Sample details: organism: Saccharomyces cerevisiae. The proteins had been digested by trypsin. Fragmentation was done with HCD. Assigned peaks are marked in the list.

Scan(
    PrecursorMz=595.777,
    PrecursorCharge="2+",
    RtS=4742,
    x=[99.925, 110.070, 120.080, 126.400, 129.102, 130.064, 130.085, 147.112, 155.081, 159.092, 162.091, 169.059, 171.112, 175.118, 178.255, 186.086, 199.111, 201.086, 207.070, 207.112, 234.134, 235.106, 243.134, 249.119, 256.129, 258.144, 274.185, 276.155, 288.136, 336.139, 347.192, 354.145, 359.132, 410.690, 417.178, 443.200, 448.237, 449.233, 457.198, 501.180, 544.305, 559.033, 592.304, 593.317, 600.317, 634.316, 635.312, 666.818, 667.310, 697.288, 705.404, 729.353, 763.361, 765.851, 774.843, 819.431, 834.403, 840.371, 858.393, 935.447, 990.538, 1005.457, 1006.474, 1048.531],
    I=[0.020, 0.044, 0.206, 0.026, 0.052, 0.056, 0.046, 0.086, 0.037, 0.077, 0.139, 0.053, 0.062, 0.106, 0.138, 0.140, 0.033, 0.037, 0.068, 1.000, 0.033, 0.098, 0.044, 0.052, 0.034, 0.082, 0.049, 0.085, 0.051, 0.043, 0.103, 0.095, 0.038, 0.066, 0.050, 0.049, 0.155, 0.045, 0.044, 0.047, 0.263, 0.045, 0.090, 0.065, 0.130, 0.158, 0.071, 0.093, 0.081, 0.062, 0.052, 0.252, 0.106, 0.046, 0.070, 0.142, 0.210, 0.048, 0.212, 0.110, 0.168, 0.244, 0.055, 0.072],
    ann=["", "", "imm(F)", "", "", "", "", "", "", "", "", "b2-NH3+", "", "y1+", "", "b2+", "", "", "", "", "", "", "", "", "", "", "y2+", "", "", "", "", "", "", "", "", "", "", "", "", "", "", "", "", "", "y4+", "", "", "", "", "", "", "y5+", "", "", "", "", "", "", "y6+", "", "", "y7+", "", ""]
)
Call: ANFEEYYVR - firm
Calculated mass: 1189.5404 Da
Share of listed intensity explained: 21%
Backbone bonds with an ion: 6 of 8
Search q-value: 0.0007
Neutral mass: 1189.539 Da